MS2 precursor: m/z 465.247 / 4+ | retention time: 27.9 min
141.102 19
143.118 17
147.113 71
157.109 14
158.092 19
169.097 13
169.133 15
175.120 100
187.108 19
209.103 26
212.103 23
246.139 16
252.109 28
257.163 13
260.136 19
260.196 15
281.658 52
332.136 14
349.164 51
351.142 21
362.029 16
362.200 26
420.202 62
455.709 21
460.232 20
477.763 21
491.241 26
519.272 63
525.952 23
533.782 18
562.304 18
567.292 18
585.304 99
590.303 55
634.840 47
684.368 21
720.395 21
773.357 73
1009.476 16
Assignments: 585.304 y10(2+); 147.113 y1; 420.202 b4; 590.303 b6; 349.164 PNH internal; 634.840 y11(2+); 491.241 b5; 525.952 y14(3+); 477.763 y8(2+); 684.368 y12(2+); 141.102 a2; 260.196 y2; 169.097 b2
Best hit: APNHAVVSQSDRAQHLK - 99%
Modified residues: none
Chemical formula: C78H128N28O25
Theoretical neutral mass: 1856.9605 Da
Matched intensity: 43%
Backbone bonds with an ion: 9 of 16
Protein: Lactotransferrin (LTF, O77811)
Order not shown by the fragments: A1-P2, S8-Q9, S10-H15

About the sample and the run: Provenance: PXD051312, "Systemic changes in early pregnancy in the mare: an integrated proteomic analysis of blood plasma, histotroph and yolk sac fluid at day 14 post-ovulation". This sample is of Equus caballus origin. Proteins were proteolysed with trypsin. The method of fragmentation was HCD.